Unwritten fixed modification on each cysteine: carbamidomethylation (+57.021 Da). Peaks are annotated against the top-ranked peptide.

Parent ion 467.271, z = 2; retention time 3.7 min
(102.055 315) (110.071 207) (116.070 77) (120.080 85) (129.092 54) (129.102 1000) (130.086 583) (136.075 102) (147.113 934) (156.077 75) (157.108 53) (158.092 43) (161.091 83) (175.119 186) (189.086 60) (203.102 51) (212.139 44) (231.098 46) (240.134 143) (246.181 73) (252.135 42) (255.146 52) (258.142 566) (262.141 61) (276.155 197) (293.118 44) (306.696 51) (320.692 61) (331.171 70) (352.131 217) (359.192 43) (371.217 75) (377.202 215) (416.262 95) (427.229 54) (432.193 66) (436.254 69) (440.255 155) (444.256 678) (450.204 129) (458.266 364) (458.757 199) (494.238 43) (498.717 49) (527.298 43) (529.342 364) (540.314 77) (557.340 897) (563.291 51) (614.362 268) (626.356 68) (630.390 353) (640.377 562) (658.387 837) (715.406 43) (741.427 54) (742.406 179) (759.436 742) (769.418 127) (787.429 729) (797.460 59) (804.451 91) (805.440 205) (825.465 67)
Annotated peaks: 102.055 [imm E], 129.102 [y1-18], 130.086 [y1-17], 147.113 [y1], 203.102 [TE-28 internal], 231.098 [TE internal], 258.142 [y2-18], 276.155 [y2], 320.692 [b6-18^2+], 331.171 [b3], 359.192 [y3-18], 377.202 [y3], 416.262 [a4], 427.229 [b4-17], 444.256 [b4], 458.266 [prec-18^2+], 458.757 [prec-17^2+], 529.342 [a5], 540.314 [b5-17], 557.340 [b5], 630.390 [a6], 640.377 [b6-18], 658.387 [b6], 759.436 [a7], 769.418 [b7-18], 787.429 [b7]
Peptide: RSSLLTEK - 0.95
Modifications: none
Elemental formula: C39H72N12O14
Calculated mass: 932.5291 Da
Explained intensity: 75%
Bond coverage: 5 of 7
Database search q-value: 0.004
Precursor neutral mass: 932.527 Da
Order taken from the database: R1-S3

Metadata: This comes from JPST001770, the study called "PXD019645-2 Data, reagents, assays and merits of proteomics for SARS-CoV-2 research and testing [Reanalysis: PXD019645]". Digest: trypsin. The instrument used was Orbitrap Fusion Lumos.